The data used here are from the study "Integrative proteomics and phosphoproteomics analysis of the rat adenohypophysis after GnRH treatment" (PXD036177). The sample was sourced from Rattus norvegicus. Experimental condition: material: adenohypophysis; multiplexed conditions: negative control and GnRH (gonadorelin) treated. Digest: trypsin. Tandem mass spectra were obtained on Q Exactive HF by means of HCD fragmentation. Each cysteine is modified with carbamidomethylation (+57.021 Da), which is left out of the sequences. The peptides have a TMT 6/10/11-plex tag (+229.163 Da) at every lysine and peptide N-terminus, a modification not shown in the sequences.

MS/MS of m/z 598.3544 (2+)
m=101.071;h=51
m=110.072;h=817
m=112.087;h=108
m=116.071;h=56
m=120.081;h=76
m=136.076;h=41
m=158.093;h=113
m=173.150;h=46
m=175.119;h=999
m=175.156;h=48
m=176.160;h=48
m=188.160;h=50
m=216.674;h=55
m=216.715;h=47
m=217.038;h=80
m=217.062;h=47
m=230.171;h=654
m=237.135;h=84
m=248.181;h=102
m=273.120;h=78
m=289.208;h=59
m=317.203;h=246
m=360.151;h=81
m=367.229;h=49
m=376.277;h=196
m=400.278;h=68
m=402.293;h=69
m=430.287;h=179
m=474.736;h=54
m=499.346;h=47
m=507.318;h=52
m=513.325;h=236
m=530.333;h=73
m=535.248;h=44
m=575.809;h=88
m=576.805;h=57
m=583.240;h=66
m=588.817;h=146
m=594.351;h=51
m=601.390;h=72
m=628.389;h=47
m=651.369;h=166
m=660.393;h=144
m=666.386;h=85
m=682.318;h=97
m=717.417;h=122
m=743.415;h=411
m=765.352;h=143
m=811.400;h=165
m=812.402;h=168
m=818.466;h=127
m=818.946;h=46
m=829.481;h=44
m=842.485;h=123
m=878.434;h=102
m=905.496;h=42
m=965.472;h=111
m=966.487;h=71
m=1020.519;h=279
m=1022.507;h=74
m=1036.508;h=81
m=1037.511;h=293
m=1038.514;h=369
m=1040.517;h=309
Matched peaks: y1 = 175.119, y4 = 530.333, y7 = 829.481, b1 = 367.229, b4 = 666.386, y1-17 = 158.093, Imm-H = 110.072, Imm-R-17 = 112.087, cleaved tag = 230.171
Peptide: HIADIIER
P(correct): 85%
PTMs: only the fixed ones; Calculated mass: 1194.6924 Da; Share of listed intensity explained: 32%; Bonds covered: 3 of 7; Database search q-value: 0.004; Observed mass: 1194.694 Da; Stretches of unproven order: I2-D4, I5-E7